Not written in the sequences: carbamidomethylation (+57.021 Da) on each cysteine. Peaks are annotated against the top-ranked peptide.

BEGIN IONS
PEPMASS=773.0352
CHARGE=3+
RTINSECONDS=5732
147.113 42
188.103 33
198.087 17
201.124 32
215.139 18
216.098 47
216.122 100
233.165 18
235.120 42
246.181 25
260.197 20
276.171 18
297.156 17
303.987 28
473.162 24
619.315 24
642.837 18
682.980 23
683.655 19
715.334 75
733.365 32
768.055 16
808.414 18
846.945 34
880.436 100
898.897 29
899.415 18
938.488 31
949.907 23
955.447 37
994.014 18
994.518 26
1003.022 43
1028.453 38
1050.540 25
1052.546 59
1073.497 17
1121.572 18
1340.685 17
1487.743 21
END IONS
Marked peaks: 880.436 y7; 147.113 y1; 733.365 y6; 1050.540 y9; 260.197 y2
Call: YDLYNGNIANEGIFNMNNIK
Match probability: 90%
Alternatives: nothing close
PTMs: none; Error: -0.3 ppm; Intensity explained: 17%; Bond coverage: 5 of 19; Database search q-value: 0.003; Protein's organism: Bos taurus; Observed mass: 2316.084 Da

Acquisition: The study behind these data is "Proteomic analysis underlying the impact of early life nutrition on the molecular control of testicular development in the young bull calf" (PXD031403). Sample origin: Bos taurus. Sample conditions: material: testes parenchyma. The digestion used trypsin. Fragmentation was carried out by HCD, with Q Exactive as the instrument.